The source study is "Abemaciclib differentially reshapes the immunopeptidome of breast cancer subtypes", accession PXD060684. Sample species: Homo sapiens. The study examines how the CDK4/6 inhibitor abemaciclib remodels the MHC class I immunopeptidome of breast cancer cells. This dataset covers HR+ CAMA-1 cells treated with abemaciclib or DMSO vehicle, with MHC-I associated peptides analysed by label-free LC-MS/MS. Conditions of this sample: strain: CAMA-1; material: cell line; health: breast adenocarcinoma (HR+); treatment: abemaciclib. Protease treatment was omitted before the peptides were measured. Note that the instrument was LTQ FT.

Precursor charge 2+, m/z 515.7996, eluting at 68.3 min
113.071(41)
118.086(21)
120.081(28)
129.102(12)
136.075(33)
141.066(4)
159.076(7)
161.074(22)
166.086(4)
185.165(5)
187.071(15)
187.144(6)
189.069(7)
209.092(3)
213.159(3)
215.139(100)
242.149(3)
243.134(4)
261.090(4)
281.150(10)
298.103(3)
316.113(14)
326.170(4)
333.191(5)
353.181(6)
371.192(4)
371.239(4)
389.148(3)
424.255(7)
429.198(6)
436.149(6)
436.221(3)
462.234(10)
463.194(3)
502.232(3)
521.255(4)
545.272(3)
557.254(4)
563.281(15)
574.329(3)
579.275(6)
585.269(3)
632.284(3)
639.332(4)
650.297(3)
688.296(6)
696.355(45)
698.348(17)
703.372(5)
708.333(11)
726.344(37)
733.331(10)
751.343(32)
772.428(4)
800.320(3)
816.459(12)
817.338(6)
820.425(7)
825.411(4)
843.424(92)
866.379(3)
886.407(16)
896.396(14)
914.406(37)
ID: TLRTSKEPV (0.85)
PTMs: none; Error: +2.7 ppm; Matched intensity: 18%; Bonds covered: 4 of 8; From protein: AP-2 complex subunit alpha-1 (AP2A1, O95782); Neutral mass: 1029.585 Da; Order not fixed by the main ion series: T1-L2, T4-E7
Ion assignments: 215.139 = b2, 118.086 = y1, 816.459 = b7, 187.144 = a2, 326.170 = y3-H2O, 371.239 = b3
Likely co-fragmented peptide: GMFGKETYV [z=2] - 189.069 = b2, 281.150 = y2, 521.255 = b5, 639.332 = y5, 650.297 = b6, 696.355 = y6, 751.343 = b7, 843.424 = y7, 914.406 = b8